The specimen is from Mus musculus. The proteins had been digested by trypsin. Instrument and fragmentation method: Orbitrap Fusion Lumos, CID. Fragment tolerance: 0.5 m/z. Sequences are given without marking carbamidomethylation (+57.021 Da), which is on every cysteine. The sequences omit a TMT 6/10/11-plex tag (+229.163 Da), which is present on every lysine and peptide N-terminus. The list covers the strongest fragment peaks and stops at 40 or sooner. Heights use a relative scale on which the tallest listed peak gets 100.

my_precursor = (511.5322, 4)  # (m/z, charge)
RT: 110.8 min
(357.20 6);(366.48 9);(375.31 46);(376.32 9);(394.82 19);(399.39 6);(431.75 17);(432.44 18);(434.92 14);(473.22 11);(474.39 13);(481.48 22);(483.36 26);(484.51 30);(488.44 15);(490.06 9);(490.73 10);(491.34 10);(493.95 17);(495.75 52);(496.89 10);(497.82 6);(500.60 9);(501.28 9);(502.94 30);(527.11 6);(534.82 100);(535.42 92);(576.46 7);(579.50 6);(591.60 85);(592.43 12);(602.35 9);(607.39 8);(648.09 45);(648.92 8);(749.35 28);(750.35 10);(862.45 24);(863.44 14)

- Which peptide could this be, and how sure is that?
  ENEM(ox)LITVAHFHK
Chance of being right: 0.99

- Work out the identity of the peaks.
  y7++ = 534.82, y8++ = 591.60, b4++ = 375.31, y9++ = 648.09, y6++ = 484.51, b4+ = 749.35, b5+ = 862.45, y10+++ = 481.48, y8+++ = 394.82, b6++ = 488.44, y5++ = 434.92, b5+ iso1 = 863.44, b2+ = 473.22, b4+ iso1 = 750.35, b3+ = 602.35, y7+++ = 357.20, y4++ = 399.39, b8-H2O++ = 579.50

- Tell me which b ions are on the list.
  b2, b3, b4, b5 and b6.

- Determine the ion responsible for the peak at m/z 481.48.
  m/z: 481.48 | Ion: y10+++ | Description: the last 10 residues (MLITVAHFHK), charge 3+

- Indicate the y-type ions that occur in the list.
  y4, y5, y6, y7, y8, y9 and y10.

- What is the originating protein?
  Ubiquitin carboxyl-terminal hydrolase 7 (Usp7, Q6A4J8), residues 986 to 998.